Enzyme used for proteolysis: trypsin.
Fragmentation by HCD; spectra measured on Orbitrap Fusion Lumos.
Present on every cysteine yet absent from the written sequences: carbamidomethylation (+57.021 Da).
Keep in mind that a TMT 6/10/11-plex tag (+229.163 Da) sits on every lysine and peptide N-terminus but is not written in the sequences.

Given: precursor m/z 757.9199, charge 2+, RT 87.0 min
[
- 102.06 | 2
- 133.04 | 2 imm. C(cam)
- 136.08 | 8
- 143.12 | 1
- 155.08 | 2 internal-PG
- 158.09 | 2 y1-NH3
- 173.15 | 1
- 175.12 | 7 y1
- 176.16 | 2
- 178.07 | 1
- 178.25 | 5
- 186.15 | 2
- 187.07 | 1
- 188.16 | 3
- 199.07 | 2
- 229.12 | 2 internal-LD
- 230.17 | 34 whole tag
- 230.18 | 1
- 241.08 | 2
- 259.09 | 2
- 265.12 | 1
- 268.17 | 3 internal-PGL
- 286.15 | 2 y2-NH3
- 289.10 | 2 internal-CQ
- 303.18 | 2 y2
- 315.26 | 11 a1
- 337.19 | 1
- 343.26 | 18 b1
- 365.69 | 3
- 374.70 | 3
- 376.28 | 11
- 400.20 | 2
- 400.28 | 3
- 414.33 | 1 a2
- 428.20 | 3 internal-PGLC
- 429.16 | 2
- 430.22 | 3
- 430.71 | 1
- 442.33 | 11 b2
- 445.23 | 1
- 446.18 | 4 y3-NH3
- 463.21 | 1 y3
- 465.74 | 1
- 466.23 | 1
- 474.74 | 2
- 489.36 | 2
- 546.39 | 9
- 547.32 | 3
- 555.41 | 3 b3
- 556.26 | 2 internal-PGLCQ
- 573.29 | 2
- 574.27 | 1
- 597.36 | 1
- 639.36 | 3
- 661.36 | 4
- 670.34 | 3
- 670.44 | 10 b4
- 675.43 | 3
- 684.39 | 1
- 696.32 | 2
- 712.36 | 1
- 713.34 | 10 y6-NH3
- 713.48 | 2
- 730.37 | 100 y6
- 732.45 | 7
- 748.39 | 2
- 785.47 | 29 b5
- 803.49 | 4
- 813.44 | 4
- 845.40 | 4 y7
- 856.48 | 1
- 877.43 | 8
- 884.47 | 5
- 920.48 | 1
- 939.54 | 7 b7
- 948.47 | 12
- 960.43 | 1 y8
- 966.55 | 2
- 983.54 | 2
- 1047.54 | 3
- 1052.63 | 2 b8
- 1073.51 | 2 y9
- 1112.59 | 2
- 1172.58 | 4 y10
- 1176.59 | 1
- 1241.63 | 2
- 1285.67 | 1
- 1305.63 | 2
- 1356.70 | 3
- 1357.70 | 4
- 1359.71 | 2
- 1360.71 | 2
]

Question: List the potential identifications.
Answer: IVLDDPGLCQR (secure)

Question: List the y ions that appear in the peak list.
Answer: y1, y2, y3, y6, y7, y8, y9 and y10.

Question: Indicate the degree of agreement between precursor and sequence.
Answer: +8.4 ppm, based on a calculated m/z of 757.9136.

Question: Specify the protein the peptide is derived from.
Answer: Phenylalanine--tRNA ligase beta subunit (pheT, B8G0L9), residues 214 to 224.

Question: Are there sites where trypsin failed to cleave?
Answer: Zero.